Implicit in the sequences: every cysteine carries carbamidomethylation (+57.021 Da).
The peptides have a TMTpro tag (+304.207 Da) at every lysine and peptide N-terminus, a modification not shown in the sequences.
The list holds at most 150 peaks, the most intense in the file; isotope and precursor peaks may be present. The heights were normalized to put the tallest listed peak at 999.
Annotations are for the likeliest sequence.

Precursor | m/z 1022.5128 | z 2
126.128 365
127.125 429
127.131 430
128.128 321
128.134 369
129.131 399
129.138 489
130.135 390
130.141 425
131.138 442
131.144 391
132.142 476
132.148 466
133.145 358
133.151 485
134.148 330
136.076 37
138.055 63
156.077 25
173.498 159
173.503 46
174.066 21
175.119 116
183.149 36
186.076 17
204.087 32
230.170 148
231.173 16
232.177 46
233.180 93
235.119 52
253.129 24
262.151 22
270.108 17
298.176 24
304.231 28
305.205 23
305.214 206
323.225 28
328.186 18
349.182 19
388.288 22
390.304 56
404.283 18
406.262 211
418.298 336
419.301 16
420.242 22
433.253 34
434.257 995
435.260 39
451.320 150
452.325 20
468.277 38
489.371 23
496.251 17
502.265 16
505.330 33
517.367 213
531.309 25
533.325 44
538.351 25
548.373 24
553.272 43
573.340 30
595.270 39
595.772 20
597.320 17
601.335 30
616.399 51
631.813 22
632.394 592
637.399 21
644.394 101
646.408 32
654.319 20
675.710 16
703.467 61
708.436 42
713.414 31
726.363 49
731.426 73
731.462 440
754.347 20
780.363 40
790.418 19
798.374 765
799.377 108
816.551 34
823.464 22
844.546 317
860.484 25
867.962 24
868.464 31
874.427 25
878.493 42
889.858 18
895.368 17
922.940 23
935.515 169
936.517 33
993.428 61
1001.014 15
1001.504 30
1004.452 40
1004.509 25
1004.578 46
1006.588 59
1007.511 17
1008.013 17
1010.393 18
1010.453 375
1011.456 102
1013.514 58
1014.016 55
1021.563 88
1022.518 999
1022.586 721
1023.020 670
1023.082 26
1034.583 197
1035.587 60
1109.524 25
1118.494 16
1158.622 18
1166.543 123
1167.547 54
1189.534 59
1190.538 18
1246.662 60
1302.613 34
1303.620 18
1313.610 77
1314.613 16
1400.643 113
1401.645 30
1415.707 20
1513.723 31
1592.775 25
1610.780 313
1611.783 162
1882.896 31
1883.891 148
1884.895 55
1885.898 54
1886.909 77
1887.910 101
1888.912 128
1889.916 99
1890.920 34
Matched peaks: {"126.128": "tag reporter", "127.125": "tag reporter", "127.131": "tag reporter", "128.128": "tag reporter", "128.134": "tag reporter", "129.131": "tag reporter", "129.138": "tag reporter", "130.135": "tag reporter", "130.141": "tag reporter", "131.138": "tag reporter", "131.144": "tag reporter", "132.142": "tag reporter", "132.148": "tag reporter", "133.145": "tag reporter", "133.151": "tag reporter", "134.148": "tag reporter", "175.119": "y1", "262.151": "y2", "270.108": "int(PDG)", "298.176": "int(PLS)", "305.214": "tag ion", "349.182": "y3", "406.262": "a1", "434.257": "b1", "435.260": "b1 isotope", "496.251": "y4", "502.265": "int(PLSFG)", "531.309": "b2", "553.272": "y5", "601.335": "int(PLSFGV)", "616.399": "a3", "644.394": "b3", "654.319": "y6", "713.414": "b4-H2O", "731.426": "b4", "780.363": "y8-H2O", "798.374": "y8", "799.377": "y8 isotope", "860.484": "b5-H2O", "878.493": "b5", "935.515": "b6", "936.517": "b6 isotope", "993.428": "y10-NH3", "1006.588": "a7", "1010.453": "y10", "1011.456": "y10 isotope", "1013.514": "p-H2O++", "1014.016": "p-H2O++ isotope", "1022.518": "p++", "1023.020": "p++ isotope", "1034.583": "b7", "1035.587": "b7 isotope", "1109.524": "y11", "1166.543": "y12", "1167.547": "y12 isotope", "1246.662": "b9", "1313.610": "y13", "1314.613": "y13 isotope", "1400.643": "y14", "1401.645": "y14 isotope", "1513.723": "y15", "1592.775": "y16-H2O", "1610.780": "y16", "1611.783": "y16 isotope"}
ID: EPLSFGVPDGSTGFSSR
Assignment confidence: 0.90
Alternatives: none close
PTMs: only the fixed ones | Calculated monoisotopic mass: 2043.0234 Da | Precursor mass error: -6.0 ppm | Share of listed intensity explained: 70% | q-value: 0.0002 | From protein: Receptor-binding cancer antigen expressed on SiSo cells (Ebag9, Q5PQP2) | Residues: 114-130

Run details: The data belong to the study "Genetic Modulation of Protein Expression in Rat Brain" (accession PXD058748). Source species: Rattus norvegicus. The proteins were cleaved with trypsin. Instrument: Orbitrap Fusion; fragmentation: HCD.